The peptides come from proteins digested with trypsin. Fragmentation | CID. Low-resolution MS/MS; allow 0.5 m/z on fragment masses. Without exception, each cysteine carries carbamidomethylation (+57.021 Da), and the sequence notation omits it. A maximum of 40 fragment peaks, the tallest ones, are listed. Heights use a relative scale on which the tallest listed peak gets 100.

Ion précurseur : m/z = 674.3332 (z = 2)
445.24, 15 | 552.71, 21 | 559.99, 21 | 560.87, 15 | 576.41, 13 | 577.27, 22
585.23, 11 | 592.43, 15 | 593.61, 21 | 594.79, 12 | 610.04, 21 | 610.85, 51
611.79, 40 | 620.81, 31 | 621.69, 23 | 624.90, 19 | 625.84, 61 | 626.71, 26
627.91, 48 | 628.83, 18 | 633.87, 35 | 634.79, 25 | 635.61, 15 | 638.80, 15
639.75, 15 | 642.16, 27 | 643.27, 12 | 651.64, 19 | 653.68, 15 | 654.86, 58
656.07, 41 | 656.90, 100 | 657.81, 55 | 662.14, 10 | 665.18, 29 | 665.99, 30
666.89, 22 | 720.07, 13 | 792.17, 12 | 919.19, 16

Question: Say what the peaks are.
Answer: y4 445.24 | y5 592.43 | precursor-H2O++ 665.18

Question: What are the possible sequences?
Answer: EVAEQAQM[Oxidation]NALK
Match confidence: 0.98
Next best: none